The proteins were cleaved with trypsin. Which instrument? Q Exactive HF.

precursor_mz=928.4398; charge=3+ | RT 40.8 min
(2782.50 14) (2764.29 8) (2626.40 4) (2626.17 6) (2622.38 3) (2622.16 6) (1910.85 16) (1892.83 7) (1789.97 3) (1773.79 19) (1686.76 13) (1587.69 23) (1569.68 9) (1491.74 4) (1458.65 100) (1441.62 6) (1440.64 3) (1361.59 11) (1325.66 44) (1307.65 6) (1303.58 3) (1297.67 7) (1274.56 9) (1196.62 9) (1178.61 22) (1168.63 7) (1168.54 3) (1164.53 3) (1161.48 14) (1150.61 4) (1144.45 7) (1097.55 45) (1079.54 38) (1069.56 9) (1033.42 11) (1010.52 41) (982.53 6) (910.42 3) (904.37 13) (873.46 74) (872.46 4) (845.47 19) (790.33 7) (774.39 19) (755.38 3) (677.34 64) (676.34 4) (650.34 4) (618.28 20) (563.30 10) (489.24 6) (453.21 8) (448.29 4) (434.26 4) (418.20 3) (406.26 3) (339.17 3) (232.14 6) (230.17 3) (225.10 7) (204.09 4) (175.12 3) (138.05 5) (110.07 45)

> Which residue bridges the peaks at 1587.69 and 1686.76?
They sit 99.07 apart, and that matches valine (V) (residue mass 99.07).

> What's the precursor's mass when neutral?
The expression (m/z − 1.00728) × 3 evaluates to 2782.298 Da.

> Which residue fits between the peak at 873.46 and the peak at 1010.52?
Peak-to-peak difference 137.06; matches histidine (H), residue mass 137.06.

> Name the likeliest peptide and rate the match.
(tmtpro)-EENPVHSVEPSIQENGDEAGEGR, probability 99%

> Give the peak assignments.
110.07 -> immonium H, 175.12 -> y1, 225.10 -> internal HS, 232.14 -> y2, 406.26 -> a1, 418.20 -> y4, 434.26 -> b1, 453.21 -> internal HSVE, 489.24 -> y5, 563.30 -> b2, 618.28 -> y6, 677.34 -> b3, 755.38 -> b11++, 774.39 -> b4, 790.33 -> y8, 845.47 -> a5, 873.46 -> b5, 904.37 -> y9, 982.53 -> a6, 1010.52 -> b6, 1033.42 -> y10, 1069.56 -> a7, 1079.54 -> b7-H2O, 1097.55 -> b7, 1144.45 -> y11-NH3, 1161.48 -> y11, 1168.63 -> a8, 1178.61 -> b8-H2O, 1196.62 -> b8, 1274.56 -> y12, 1297.67 -> a9, 1307.65 -> b9-H2O, 1325.66 -> b9, 1361.59 -> y13, 1440.64 -> y14-H2O, 1441.62 -> y14-NH3, 1458.65 -> y14, 1491.74 -> b11-H2O, 1569.68 -> y15-H2O, 1587.69 -> y15, 1686.76 -> y16, 1773.79 -> y17, 1892.83 -> y18-H2O, 1910.85 -> y18

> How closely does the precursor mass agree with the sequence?
The calculated m/z is 928.4395, so the error is +0.3 ppm.

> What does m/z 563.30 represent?
Ion b2 is the peak at m/z 563.30: the first 2 residues (EE), charge 1+.

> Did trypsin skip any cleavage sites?
It has none.

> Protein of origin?
Vigilin (Hdlbp, Q9Z1A6), residues 913 to 935.